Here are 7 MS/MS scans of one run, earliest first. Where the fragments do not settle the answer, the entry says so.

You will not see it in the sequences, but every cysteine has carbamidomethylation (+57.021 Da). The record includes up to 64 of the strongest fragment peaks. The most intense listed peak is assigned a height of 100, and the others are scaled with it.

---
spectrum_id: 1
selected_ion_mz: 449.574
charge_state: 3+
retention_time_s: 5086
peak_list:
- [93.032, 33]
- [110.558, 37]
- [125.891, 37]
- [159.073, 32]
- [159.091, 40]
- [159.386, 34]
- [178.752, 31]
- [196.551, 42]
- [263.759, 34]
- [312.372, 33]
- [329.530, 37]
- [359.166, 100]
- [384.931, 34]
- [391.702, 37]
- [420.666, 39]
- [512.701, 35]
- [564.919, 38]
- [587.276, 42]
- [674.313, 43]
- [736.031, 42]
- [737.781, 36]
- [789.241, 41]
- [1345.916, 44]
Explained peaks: [(159.09, "imm. W"), (359.17, "b(3)"), (587.28, "b(5)"), (674.31, "b(6)")]
Rank 1: RSDVESILNWK
Reliability: strong
Intensity explained: 24%

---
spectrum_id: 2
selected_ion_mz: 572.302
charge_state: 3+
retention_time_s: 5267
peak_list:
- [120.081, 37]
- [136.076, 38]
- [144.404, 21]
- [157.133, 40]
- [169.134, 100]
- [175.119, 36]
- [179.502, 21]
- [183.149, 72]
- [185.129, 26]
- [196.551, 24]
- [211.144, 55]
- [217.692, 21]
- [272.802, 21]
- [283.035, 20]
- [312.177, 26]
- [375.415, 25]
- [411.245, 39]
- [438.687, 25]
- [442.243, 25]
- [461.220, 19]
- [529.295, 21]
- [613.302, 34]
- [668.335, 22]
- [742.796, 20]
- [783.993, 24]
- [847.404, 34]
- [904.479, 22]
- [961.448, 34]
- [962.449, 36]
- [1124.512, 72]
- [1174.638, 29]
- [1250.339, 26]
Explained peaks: [(120.08, "imm. F"), (136.08, "imm. Y"), (157.13, "a(2)"), (175.12, "y(1)"), (185.13, "b(2)"), (312.18, "y(2)"), (411.25, "y(3)"), (613.30, "y(5)"), (847.40, "y(7)"), (961.45, "y(8)"), (962.45, "y(8) M+1"), (1124.51, "y(9)")]
Rank 1: IAPVPLYNSFSDVHR
Reliability: very strong
Intensity explained: 43%

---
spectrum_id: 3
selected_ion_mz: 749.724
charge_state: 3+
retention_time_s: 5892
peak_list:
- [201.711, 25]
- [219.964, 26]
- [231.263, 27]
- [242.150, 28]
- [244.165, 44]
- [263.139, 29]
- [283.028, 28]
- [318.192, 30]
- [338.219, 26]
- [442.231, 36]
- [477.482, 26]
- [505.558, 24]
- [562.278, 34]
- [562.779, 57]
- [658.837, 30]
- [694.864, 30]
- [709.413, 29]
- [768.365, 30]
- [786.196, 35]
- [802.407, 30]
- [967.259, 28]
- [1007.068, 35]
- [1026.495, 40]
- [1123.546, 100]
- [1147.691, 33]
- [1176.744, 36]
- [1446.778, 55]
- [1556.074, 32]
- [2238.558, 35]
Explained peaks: [(242.15, "b(3)"), (562.28, "y(11)^2"), (1026.50, "y(10)"), (1123.55, "y(11)"), (1446.78, "b(17)")]
Rank 1: GALATGGMAAPLLPPGALSDSHSR
Reliability: weak

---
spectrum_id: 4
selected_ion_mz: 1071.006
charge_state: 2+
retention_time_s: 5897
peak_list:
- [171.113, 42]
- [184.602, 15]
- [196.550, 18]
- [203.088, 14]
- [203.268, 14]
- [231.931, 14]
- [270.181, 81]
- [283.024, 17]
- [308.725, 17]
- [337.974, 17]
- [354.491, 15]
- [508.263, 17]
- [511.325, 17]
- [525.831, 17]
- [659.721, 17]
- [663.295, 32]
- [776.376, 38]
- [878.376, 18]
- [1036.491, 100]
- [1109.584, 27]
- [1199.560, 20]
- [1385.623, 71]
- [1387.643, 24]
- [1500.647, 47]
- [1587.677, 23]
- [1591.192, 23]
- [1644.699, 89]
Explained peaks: [(171.11, "b(2)"), (270.18, "b(3)"), (663.30, "y(5)"), (776.38, "y(6)"), (1036.49, "y(8)"), (1199.56, "y(9)"), (1385.62, "y(11)")]
Rank 1: GLVVQGSNGEYPYLTEEER picked at isotope +1
Reliability: strong
Intensity explained: 45%

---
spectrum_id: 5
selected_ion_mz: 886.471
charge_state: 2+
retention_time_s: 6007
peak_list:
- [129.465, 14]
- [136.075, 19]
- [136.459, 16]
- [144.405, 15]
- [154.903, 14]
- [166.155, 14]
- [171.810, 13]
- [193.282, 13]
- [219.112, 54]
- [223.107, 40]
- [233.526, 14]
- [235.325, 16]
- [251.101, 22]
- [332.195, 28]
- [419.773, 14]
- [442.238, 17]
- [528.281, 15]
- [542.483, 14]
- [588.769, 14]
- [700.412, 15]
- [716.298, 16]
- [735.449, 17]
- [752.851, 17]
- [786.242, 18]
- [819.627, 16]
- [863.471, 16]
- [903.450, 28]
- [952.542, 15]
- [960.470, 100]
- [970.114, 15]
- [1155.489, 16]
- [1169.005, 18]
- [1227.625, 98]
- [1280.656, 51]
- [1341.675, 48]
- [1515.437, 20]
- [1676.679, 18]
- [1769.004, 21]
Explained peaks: [(219.11, "b(2)"), (332.20, "b(3)"), (528.28, "b(5)-17"), (903.45, "y(9)"), (960.47, "y(10)"), (1227.63, "y(13)"), (1341.68, "y(14)")]
Rank 1: AFLVNPAVGPEAISGSSR
Reliability: strong
Intensity explained: 40%

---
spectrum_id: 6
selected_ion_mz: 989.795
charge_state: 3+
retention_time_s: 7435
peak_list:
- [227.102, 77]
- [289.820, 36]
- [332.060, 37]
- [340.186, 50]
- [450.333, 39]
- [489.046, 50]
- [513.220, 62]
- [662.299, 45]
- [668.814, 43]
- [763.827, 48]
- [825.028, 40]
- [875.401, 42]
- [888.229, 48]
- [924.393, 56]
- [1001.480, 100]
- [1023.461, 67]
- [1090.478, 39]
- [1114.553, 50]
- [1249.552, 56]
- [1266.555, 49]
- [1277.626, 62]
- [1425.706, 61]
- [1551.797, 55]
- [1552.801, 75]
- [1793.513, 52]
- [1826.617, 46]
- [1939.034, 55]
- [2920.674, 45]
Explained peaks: [(340.19, "int PEL"), (513.22, "b(4)"), (662.30, "y(6)"), (924.39, "y(8)"), (1023.46, "b(9)"), (1249.55, "b(11)"), (1266.56, "y(11)")]
Rank 1: NNFHPTQPSPEPELINEVFDDDIDGK
Reliability: weak

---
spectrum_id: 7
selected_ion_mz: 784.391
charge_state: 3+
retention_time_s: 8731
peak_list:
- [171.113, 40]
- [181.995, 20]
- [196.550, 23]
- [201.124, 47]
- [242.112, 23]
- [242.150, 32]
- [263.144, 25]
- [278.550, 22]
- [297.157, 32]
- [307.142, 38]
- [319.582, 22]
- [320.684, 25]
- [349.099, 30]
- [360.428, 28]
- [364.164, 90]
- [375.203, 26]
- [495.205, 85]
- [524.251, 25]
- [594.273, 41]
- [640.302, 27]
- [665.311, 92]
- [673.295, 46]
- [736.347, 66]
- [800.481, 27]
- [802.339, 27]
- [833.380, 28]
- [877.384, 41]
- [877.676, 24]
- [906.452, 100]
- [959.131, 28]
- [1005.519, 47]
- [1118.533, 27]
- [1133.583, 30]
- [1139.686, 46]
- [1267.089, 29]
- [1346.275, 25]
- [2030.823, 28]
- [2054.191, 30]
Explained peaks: [(171.11, "int AV"), (201.12, "a(2)"), (242.11, "int PGS"), (242.15, "int LGA"), (307.14, "y(2)"), (349.10, "int MGC"), (364.16, "y(3)"), (375.20, "int AVFG"), (495.21, "y(4)"), (594.27, "y(5)"), (665.31, "y(6)"), (736.35, "y(7)"), (802.34, "b(8)"), (906.45, "y(9)"), (1005.52, "y(10)"), (1133.58, "y(12)")]
Rank 1: VEPGSTCAVFGLGAVGLAAVMGCK
Reliability: strong
Intensity explained: 56%

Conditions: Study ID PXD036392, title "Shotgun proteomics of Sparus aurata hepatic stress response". Organism of origin: Sparus aurata. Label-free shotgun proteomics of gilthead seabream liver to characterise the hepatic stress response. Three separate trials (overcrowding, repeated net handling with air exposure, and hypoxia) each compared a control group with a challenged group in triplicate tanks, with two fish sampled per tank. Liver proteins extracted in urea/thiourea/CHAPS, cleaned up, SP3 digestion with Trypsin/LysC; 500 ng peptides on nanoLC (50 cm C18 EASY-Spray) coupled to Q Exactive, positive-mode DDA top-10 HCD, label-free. The proteins underwent trypsin digestion. Tandem mass spectra were obtained on Q Exactive.